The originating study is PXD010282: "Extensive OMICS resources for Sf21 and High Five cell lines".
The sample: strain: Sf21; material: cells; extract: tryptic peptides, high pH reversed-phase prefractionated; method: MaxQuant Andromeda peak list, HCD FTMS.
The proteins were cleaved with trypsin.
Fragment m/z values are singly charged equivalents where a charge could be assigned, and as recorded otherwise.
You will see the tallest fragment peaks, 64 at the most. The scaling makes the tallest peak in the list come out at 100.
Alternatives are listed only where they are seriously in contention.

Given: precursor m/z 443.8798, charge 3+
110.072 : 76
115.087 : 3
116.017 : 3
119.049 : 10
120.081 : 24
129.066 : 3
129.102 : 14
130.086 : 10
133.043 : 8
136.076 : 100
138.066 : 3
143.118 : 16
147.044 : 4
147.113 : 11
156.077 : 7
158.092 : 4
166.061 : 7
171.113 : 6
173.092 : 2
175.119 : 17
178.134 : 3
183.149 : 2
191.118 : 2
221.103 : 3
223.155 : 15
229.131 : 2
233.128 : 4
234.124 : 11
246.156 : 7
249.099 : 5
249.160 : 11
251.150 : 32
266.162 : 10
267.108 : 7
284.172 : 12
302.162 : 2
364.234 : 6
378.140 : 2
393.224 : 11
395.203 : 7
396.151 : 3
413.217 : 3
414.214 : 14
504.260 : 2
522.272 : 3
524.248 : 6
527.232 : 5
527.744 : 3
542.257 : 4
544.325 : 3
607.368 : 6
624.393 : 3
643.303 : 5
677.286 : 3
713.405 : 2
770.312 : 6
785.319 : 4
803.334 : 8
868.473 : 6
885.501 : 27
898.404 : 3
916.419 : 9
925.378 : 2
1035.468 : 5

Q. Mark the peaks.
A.
- 147.113: y_1 +K
- 284.172: y_2 +H
- 413.217: y_3 +E
- 542.257: y_4 +E
- 643.303: y_5 +T
- 803.334: y_6 +C[Carbamidomethyl]
- 916.419: y_7 +L
- 414.214: b_3 +YLH
- 129.102: y_1-H2O
- 130.086: y_1-NH3
- 266.162: y_2-H2O
- 395.203: y_3-H2O
- 524.248: y_4-H2O
- 785.319: y_6-H2O
- 898.404: y_7-H2O
- 1035.468: y_8-H2O
- 249.160: a_2
- 223.155: internal-LH-CO
- 249.099: internal-EH-H2O
- 251.150: internal-LH
- 267.108: internal-EH
- 364.234: internal-LHL
- 378.140: internal-EEH-H2O
- 396.151: internal-EEH
- 110.072: H immonium
- 133.043: C(cam) immonium
- 136.076: Y immonium

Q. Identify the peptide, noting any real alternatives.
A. YLHLC[Carbamidomethyl]TEEHK
Posterior probability: 99%

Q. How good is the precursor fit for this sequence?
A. The theoretical m/z is 443.8801, which gives an error of -0.6 ppm.

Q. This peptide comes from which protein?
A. Mitochondrial potassium channel (LOC118280427, A0A9R0ESN5, Spodoptera frugiperda), residues 122 to 131; the same sequence is also encoded elsewhere (other genes: 2).

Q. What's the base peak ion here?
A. m/z 136.076 is Y immonium: the immonium ion of tyrosine.